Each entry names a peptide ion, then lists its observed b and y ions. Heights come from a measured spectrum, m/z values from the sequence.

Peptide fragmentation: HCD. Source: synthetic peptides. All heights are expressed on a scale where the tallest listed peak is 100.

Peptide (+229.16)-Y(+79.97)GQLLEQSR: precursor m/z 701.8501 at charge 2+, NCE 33
175.119(78) (y1)
262.151(38) (y2)
390.210(100) (y3)
473.200(38) (b1)
519.252(49) (y4)
530.221(10) (b2)
632.336(39) (y5)
658.280(55) (b3)
745.420(20) (y6)
771.364(86) (b4)
873.479(8) (y7)
884.448(76) (b5)
930.500(32) (y8)
1013.491(78) (b6)
1141.549(25) (b7)
1228.581(16) (b8)

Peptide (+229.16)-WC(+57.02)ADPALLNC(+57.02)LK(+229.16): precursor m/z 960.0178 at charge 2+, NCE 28
376.276(16) (y1)
416.250(17) (b1)
489.360(5) (y2)
576.280(9) (b2)
647.317(7) (b3)
649.390(5) (y3)
762.344(100) (b4)
876.517(8) (y5)
930.434(5) (b6)
989.602(3) (y6)
1043.518(5) (b7)
1157.691(45) (y8)
1272.718(3) (y9)
1503.786(2) (y11)

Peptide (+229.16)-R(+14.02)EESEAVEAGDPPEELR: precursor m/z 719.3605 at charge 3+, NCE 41
175.119(12) (y1)
265.168(2) (b2²⁺)
288.203(17) (y2)
322.174(5) (y5²⁺)
329.690(5) (b3²⁺)
370.701(9) (y6²⁺)
373.206(4) (b4²⁺)
400.287(2) (b1)
417.246(7) (y3)
437.727(43) (b5²⁺)
473.246(39) (b6²⁺)
522.780(16) (b7²⁺)
546.288(4) (y4)
587.301(20) (b8²⁺)
622.820(3) (b9²⁺)
643.341(21) (y5)
651.330(2) (b10²⁺)
658.372(2) (b3)
708.844(7) (b11²⁺)
740.394(100) (y6)
745.404(1) (b4)
874.447(16) (b5)
945.484(16) (b6)
983.479(2) (y9)
1044.552(4) (b7)
1112.522(1) (y10)
1173.595(3) (b8)
1416.680(2) (b11)

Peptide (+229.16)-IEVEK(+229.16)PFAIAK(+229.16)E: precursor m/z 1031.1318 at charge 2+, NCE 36
343.254(43) (b1)
472.297(55) (b2)
505.318(27) (y2)
571.365(49) (b3)
576.355(45) (y3)
651.397(6) (b7²⁺)
681.431(38) (y8²⁺)
686.916(24) (b8²⁺)
689.440(19) (y4)
700.408(44) (b4)
743.458(17) (b9²⁺)
745.953(8) (y9²⁺)
760.477(22) (y5)
778.976(9) (b10²⁺)
795.487(23) (y10²⁺)
860.008(21) (y11²⁺)
907.545(7) (y6)
957.605(50) (b11²⁺)
1004.598(100) (y7)
1057.666(70) (b5)
1154.719(3) (b6)
1301.787(10) (b7)
1361.856(20) (y8)
1372.824(17) (b8)
1485.908(20) (b9)
1490.898(13) (y9)
1556.945(11) (b10)
1589.967(14) (y10)
1719.009(13) (y11)

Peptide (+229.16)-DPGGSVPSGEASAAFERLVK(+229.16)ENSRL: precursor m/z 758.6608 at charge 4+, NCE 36
132.102(2) (y1)
345.197(49) (b1)
442.250(2) (b2)
448.616(5) (y9³⁺)
489.278(5) (y4)
499.271(5) (b3)
556.293(20) (b4)
594.369(2) (y8²⁺)
617.021(3) (y14³⁺)
640.700(8) (y15³⁺)
643.325(100) (b5)
672.420(6) (y9²⁺)
702.722(5) (y17³⁺)
731.732(3) (y18³⁺)
736.941(2) (y10²⁺)
742.393(68) (b6)
764.083(94) (y19³⁺)
810.475(3) (y11²⁺)
845.994(8) (y12²⁺)
848.455(3) (b21³⁺)
881.512(6) (y13²⁺)
896.482(11) (y24³⁺)
925.028(17) (y14²⁺)
960.547(18) (y15²⁺)
983.500(2) (b9)
1025.068(3) (y16²⁺)
1053.579(20) (y17²⁺)
1097.095(28) (y18²⁺)
1112.542(2) (b10)
1145.621(68) (y19²⁺)

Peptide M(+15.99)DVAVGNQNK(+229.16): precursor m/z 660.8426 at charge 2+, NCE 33
263.070(36) (b2)
362.138(64) (b3)
376.276(9) (y1)
433.175(45) (b4)
490.319(19) (y2)
532.244(9) (b5)
589.265(5) (b6)
618.377(14) (y3)
732.420(13) (y4)
789.442(100) (y5)
888.510(45) (y6)
959.547(39) (y7)

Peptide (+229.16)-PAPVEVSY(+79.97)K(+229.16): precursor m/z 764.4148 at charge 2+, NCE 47
327.223(14) (b1)
376.276(38) (y1)
398.260(100) (b2)
495.313(8) (b3)
594.381(17) (b4)
619.305(12) (y2)
706.337(22) (y3)
723.424(31) (b5)
805.406(11) (y4)
822.492(4) (b6)
909.524(3) (b7)
934.448(2) (y5)
1130.570(4) (y7)

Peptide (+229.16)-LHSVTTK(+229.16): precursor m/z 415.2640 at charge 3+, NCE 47
240.660(42) (b2²⁺)
284.176(12) (b3²⁺)
343.254(100) (b1)
376.276(31) (y1)
477.323(19) (y2)
480.313(26) (b2)
567.345(5) (b3)
578.371(12) (y3)

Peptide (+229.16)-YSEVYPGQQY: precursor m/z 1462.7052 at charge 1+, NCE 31
310.140(3) (y2)
393.234(9) (b1)
438.198(1) (y3)
480.266(8) (b2)
495.220(1) (y4)
592.273(25) (y5)
609.308(66) (b3)
708.377(97) (b4)
755.336(11) (y6)
871.440(100) (b5)
968.493(4) (b6)
1025.514(8) (b7)
1153.573(12) (b8)
1281.631(8) (b9)